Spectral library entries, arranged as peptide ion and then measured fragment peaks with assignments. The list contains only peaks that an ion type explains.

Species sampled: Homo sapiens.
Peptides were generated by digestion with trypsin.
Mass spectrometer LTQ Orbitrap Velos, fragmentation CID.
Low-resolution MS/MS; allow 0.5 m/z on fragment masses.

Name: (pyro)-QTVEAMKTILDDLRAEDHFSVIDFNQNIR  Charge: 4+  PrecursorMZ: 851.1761
512.29(12%) "b5+"|607.40(29%) "b11++"|643.20(12%) "b6+"|644.44(32%) "y5+"|684.23(46%) "b18+++"
692.20(11%) "y17+++"|733.40(31%) "b19+++"|762.32(96%) "b20+++"|791.46(55%) "y6+"|792.53(20%) "y6+ 13C"
871.41(61%) "b23+++"|899.69(10%) "b16++"|906.51(100%) "y7+"|907.58(54%) "y7+ 13C"|957.20(52%) "b17++"
1016.71(15%) "b18-H2O++"|1019.56(70%) "y8+"|1020.58(43%) "y8+ 13C"|1025.75(76%) "b18++"|1099.42(11%) "b19++"
1118.70(15%) "y9+"|1119.63(13%) "y9+ 13C"|1205.62(21%) "y10+"|1213.70(12%) "b11+"|1328.70(22%) "b12+"
1329.63(11%) "b12+ 13C"
How sure: very strong, 99%